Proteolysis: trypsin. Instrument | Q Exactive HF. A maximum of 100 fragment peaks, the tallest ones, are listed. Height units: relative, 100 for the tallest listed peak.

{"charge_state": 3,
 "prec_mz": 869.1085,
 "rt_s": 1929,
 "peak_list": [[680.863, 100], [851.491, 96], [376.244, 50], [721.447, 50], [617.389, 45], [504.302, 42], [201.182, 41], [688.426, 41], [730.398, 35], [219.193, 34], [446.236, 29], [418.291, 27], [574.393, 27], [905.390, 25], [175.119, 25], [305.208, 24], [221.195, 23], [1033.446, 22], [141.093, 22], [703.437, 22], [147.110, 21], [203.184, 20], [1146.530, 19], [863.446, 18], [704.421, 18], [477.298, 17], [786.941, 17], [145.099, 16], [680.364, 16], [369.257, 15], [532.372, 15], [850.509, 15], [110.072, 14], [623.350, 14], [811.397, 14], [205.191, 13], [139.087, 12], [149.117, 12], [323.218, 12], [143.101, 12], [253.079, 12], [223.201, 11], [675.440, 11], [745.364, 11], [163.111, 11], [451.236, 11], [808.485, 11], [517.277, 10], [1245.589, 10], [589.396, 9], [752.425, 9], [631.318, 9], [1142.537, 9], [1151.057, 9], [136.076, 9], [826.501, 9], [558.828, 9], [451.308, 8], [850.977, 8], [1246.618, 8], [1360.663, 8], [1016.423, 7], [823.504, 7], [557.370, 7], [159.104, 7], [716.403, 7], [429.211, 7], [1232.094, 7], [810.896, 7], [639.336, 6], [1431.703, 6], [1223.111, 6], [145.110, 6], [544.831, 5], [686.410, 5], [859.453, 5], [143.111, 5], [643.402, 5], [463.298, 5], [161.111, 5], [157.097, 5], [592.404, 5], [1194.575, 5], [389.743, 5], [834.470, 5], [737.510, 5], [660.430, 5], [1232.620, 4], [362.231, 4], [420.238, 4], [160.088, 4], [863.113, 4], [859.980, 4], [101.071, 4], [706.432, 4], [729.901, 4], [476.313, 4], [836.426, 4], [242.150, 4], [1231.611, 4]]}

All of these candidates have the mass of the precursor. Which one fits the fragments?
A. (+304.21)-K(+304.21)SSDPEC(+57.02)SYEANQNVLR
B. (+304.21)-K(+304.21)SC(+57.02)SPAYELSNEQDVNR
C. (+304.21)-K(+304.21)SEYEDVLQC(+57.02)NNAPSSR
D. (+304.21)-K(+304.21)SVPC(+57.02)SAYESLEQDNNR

The answer is C.

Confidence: confident, 99%
Peak identities:
101.071,Q immonium
136.076,Y immonium
175.119,y1
369.257,b1^2
429.211,y4-NH3
446.236,y4
477.298,b3^2
517.277,y5
558.828,b4^2
623.350,b5^2
631.318,y6
680.863,b6^2
730.398,b7^2
737.510,b1
745.364,y7
786.941,b8^2
850.977,b9^2
863.113,parent-H2O^3
863.446,parent-NH3^3
905.390,y8
1016.423,y9-NH3
1033.446,y9
1146.530,y10
1245.589,y11